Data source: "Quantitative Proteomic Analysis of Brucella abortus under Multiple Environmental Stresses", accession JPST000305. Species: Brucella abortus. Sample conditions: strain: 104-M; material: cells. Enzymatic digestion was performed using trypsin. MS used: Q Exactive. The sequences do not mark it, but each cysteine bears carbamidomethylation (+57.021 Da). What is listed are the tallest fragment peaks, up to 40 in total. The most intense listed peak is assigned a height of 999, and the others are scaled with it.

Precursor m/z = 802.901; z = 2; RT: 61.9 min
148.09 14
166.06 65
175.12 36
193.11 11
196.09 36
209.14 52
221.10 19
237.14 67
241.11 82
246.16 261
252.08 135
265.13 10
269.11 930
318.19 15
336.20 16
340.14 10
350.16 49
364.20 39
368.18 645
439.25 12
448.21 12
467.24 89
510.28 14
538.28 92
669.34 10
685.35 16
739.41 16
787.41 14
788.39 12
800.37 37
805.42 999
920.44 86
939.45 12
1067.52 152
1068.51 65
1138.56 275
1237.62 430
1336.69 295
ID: MHVVAFDPFLSDAR, 99%
Modified residues: none
Chemical formula: C73H109N19O20S
Calculated mass: 1603.7817 Da
Matched intensity: 91%
Bond coverage: 9 of 13
Organism: Brucella abortus
Precursor neutral mass: 1603.787 Da
Peak labels:
175.12: y1
246.16: y2
448.21: y4
805.42: y7
920.44: y8
1067.52: y9
1138.56: y10
1237.62: y11
1336.69: y12
269.11: b2
368.18: b3
467.24: b4
538.28: b5
685.35: b6
800.37: b7
787.41: y7-H2O
788.39: y7-NH3
350.16: b3-H2O
241.11: a2
439.25: a4
510.28: a5
209.14: internal HV-CO
237.14: internal HV
336.20: internal HVV